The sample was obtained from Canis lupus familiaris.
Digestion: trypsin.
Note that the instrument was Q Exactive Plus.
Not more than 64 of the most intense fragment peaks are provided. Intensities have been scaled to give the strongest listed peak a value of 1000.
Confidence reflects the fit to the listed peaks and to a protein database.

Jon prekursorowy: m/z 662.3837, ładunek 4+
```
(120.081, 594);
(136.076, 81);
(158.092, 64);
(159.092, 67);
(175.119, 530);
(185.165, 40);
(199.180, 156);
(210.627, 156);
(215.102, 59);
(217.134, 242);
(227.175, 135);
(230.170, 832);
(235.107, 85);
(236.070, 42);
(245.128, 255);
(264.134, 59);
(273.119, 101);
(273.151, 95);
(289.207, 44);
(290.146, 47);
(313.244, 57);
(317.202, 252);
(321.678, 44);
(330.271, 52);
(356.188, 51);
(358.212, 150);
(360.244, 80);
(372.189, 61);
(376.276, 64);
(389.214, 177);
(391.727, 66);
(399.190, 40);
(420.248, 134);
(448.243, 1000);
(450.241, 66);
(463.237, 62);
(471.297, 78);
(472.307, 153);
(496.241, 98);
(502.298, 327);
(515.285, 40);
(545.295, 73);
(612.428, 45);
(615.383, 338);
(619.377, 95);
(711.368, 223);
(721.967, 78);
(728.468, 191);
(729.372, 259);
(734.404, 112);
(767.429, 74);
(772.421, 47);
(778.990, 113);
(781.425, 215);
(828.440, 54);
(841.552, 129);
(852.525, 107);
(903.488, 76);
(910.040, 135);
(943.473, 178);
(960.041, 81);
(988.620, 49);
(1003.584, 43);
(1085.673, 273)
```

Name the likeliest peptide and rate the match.
(+229.16)-SMPPSVDFNK(+229.16)PFLIIIVDR [firm]

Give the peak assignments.
y1 +R 175.119 | y2 +D 290.146 | y3 +V 389.214 | y4 +I 502.298 | y5 +I 615.383 | y6 +I 728.468 | y7 +L 841.552 | y8 +F 988.620 | y9 +P 1085.673 | y10 2+ +K(+229.16) 721.967 | y11 2+ +N 778.990 | y12 2+ +F 852.525 | y13 2+ +D 910.040 | b1 +(+229.16)-S 317.202 | b2 +M 448.243 | b3 +P 545.295 | b7 943.473 | b10 2+ +FNK(+229.16) 781.425 | b12 2+ +PF 903.488 | y1-NH3 158.092 | y2-NH3 273.119 | y3-NH3 372.189 | b5-H2O 711.368 | b10-H2O 2+ 772.421 | a1 289.207 | a2 420.248 | int LI-CO 199.180 | int VD 215.102 | int PF-CO 217.134 | int LI 227.175 | int PF 245.128 | int PFL 358.212 | int PSVD 399.190 | int PFLI 471.297 | int NK(+229.16) 472.307 | int PPSVD 496.241 | int FNK(+229.16) 619.377 | int DFNK(+229.16) 734.404 | Imm-F 120.081 | cleaved tag 230.170

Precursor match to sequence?
Error +1.4 ppm vs. calculated m/z 662.3828.

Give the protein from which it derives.
Serpin family A member 11 (A0A8C0N365), residues 471 to 489; it is shared, with other genes numbering 2.